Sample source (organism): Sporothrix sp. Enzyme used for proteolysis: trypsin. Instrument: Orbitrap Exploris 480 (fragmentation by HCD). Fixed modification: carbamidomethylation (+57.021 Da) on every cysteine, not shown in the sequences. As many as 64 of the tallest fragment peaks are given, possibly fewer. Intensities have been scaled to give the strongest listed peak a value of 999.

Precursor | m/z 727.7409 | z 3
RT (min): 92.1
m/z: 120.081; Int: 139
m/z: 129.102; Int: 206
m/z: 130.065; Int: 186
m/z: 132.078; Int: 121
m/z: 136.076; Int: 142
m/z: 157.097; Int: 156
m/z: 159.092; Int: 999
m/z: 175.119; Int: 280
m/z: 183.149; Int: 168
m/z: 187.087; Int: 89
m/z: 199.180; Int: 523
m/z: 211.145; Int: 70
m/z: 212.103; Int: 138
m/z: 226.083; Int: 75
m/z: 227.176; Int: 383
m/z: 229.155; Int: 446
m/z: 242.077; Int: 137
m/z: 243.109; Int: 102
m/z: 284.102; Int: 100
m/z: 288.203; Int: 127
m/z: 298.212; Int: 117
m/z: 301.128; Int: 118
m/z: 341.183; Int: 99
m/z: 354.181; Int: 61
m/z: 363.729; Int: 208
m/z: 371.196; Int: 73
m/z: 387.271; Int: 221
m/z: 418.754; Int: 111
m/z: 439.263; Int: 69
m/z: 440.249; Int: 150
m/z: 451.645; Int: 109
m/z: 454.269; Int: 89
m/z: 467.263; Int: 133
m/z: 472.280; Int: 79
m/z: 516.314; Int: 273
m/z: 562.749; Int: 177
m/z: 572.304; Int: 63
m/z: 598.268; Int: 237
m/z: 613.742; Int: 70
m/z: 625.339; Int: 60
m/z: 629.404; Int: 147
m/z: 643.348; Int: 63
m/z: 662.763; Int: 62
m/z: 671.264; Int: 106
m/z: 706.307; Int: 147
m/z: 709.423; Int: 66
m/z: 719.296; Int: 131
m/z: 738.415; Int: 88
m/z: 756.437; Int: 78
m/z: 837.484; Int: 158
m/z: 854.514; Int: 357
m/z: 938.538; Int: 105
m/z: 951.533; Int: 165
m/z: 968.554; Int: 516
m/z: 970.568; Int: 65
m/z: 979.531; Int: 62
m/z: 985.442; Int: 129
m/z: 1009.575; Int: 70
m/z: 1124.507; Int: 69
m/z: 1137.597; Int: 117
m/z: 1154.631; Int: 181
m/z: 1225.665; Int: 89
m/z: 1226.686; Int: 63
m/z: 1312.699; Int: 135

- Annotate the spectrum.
  159.092 → imm(W)
175.119 → y1
183.149 → internal-PI-CO
199.180 → a2
211.145 → internal-PI
227.176 → b2
243.109 → internal-NQ
288.203 → y2
298.212 → b3
301.128 → internal-WN
363.729 → y6²⁺
387.271 → y3
418.754 → y7-H2O²⁺
454.269 → b5-H2O
472.280 → b5
516.314 → y4
709.423 → y6-NH3
738.415 → b9-H2O
837.484 → y7-NH3
854.514 → y7
938.538 → b11-H2O
951.533 → y8-NH3
968.554 → y8
1009.575 → b12-H2O
1137.597 → y9-NH3
1154.631 → y9
1225.665 → y10
1312.699 → y11

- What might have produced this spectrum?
  ILASSLGGGLSAWNQPIEVIR
Probability correct: 99%

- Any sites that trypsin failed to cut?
  None were missed.